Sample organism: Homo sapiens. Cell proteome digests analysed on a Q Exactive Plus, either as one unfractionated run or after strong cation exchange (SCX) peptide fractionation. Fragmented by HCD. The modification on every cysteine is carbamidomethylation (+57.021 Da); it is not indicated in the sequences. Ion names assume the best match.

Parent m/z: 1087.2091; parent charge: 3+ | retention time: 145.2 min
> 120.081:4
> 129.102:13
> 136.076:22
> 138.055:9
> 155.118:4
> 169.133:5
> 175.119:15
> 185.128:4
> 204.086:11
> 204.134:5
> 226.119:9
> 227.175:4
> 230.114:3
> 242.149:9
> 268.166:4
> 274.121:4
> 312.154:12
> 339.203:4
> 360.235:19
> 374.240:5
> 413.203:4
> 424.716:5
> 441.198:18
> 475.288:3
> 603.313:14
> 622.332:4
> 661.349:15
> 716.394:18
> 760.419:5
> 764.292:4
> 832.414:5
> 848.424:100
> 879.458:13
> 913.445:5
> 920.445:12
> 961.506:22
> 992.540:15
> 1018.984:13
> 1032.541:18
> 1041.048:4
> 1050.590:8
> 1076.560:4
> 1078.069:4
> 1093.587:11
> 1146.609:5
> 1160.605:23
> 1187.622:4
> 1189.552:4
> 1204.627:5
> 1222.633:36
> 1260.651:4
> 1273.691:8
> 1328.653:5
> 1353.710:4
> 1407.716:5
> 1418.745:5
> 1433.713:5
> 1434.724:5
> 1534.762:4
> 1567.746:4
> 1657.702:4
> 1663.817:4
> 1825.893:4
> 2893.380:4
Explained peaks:
  848.424 y(7)
  1160.605 y(10)
  961.506 y(8)
  136.076 imm. Y
  360.235 y(3)
  1032.541 y(9)
  175.119 y(1)
  242.149 IQ internal
  1273.691 y(11)
  1434.724 y(24)^2
  424.716 y(7)^2
  1433.713 y(12)
  1534.762 b(14)
  120.081 imm. F
  185.128 AL internal
  274.121 CI internal
  622.332 y(5)
  1663.817 b(15)
Interpretation: (+43.01)-AGGYEVIYLTEPVVEYCIQALPEFDGKR - 0.90
Modifications: carbamylation on the N-terminus
Formula: C148H223N35O46S
Monoisotopic mass: 3258.5907 Da
Mass error: +4.5 ppm
Explained intensity: 44%
Taxon: Homo sapiens